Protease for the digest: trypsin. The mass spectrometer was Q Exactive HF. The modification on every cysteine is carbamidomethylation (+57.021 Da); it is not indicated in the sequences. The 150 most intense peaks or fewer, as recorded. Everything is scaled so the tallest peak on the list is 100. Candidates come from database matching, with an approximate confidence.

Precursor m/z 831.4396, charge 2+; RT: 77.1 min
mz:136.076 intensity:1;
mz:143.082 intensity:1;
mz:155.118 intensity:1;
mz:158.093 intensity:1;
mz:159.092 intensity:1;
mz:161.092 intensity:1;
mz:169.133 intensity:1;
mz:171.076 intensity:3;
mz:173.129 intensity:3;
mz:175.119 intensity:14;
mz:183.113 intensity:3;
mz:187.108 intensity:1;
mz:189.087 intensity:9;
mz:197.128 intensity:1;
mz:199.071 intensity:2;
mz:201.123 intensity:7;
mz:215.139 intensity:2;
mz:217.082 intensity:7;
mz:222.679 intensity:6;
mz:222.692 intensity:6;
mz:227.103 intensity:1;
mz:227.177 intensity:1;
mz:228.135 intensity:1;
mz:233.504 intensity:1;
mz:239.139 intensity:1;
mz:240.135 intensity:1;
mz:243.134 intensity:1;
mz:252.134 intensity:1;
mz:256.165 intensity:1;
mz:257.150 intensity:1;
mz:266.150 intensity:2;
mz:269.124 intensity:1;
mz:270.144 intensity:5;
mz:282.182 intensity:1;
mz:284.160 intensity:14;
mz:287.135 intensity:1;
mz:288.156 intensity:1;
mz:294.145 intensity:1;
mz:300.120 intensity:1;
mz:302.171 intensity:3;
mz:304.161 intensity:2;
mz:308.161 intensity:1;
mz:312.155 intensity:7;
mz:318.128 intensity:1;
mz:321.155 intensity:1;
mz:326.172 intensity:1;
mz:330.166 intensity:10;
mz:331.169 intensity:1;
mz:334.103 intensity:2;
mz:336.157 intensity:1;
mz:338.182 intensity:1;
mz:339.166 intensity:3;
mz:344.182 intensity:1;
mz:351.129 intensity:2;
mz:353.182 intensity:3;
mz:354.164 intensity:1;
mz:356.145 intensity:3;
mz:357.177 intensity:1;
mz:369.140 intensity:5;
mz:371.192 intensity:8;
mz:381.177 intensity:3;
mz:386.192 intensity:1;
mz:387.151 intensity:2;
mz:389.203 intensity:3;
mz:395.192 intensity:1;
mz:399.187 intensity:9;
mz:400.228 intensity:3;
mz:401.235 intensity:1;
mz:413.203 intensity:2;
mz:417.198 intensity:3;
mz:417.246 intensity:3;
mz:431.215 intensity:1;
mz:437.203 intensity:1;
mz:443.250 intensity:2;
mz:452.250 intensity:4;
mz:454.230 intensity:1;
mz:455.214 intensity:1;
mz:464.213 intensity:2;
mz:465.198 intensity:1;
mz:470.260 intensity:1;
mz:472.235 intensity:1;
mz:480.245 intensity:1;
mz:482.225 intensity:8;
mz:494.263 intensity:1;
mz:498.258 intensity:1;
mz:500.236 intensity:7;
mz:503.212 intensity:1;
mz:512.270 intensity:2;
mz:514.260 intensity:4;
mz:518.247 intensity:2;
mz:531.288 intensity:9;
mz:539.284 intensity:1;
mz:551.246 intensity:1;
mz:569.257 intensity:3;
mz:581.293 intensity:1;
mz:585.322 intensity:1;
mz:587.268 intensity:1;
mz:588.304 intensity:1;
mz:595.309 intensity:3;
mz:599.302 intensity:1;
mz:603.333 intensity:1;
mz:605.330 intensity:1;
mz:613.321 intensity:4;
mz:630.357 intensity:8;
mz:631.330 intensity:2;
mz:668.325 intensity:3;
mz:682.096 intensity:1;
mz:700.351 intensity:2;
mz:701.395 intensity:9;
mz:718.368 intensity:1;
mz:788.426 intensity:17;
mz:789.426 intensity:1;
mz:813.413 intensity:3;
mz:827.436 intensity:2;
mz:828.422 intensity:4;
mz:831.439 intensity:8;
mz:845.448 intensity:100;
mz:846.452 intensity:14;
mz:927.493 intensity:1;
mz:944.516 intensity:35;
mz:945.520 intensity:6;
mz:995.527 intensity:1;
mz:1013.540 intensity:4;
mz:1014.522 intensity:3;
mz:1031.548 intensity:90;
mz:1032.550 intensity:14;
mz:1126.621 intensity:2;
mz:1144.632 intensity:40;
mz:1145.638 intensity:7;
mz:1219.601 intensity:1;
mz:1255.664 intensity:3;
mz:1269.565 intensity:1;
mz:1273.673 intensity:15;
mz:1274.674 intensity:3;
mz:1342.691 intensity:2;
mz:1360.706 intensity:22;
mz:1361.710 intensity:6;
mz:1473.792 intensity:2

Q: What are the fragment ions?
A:
175.119,y1
304.161,y2
417.246,y3
531.288,y4
630.357,y5
701.395,y6
788.426,y7
845.448,y8
944.516,y9
1031.548,y10
1144.632,y11
1273.673,y12
1360.706,y13
1473.792,y14
189.087,b2
302.171,b3
389.203,b4
518.247,b5
631.330,b6
718.368,b7
158.093,y1-NH3
287.135,y2-NH3
514.260,y4-NH3
827.436,y8-H2O
828.422,y8-NH3
927.493,y9-NH3
1013.540,y10-H2O
1126.621,y11-H2O
1255.664,y12-H2O
1342.691,y13-H2O
171.076,b2-H2O
284.160,b3-H2O
371.192,b4-H2O
500.236,b5-H2O
613.321,b6-H2O
700.351,b7-H2O
161.092,a2
603.333,a6
831.439,precursor++
173.129,int SL-CO
183.113,int SL-H2O
187.108,int SV
199.071,int SE-H2O
201.123,int SL
215.139,int EL-CO
217.082,int SE
228.135,int NL
243.134,int EL
270.144,int SLS-H2O
288.156,int SLS
312.155,int LSE-H2O
330.166,int LSE
339.166,int NLE-H2O
357.177,int NLE
417.198,int SLSE
443.250,int LSEL
331.169,int LSE iso1
789.426,y7 iso1
846.452,y8 iso1
945.520,y9 iso1
1032.550,y10 iso1
1145.638,y11 iso1
1274.674,y12 iso1
1361.710,y13 iso1

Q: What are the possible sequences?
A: TSLSELSVGSAVNLER (confident)